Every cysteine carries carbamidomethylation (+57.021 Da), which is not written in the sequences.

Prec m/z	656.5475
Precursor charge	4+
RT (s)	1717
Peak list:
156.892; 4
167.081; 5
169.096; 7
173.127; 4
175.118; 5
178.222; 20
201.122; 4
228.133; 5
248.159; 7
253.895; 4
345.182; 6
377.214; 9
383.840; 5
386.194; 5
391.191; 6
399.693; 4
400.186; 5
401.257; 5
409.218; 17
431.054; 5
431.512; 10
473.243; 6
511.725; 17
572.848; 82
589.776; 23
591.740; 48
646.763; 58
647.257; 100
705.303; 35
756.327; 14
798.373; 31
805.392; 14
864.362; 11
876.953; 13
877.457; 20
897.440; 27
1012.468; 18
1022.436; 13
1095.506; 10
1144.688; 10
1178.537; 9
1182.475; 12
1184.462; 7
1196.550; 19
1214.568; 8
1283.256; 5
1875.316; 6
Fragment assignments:
175.118 y1+
377.214 y3+
805.392 y7+
1022.436 y9+
511.725 y9++
1182.475 y10+
591.740 y10++
705.303 y12++
409.218 b4+
798.373 b7+
399.693 b7++
897.440 b8+
1012.468 b9+
1214.568 b11+
646.763 y11-H2O++
647.257 y11-NH3++
1095.506 b10-H2O+
1196.550 b11-H2O+
173.127 TV-CO internal
201.122 TV internal
228.133 VQ internal
Candidates, best first: {"TGIHPEYVDTTVQCGCGHSFTTR": "90%"}
Formula: C110H167N33O38S2; Theoretical neutral mass: 2622.1591 Da; Backbone bonds with an ion: 10 of 22; Precursor neutral mass: 2622.161 Da

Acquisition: The origin of the sample is Mycolicibacterium smegmatis. Sample details: material: cells; genotype: ApeB-FLAG; treatment: anhydrotetracycline induction; dose: 10 ng/mL anhydrotetracycline; time: stationary phase (24 h); medium: Middlebrook 7H9 with 0.2% glycerol and 0.05% Tween 80; extract: anti-FLAG immunoprecipitation eluate. The enzyme used for digestion was trypsin. Peptides were fragmented with HCD and the spectra were recorded on Orbitrap Fusion Lumos.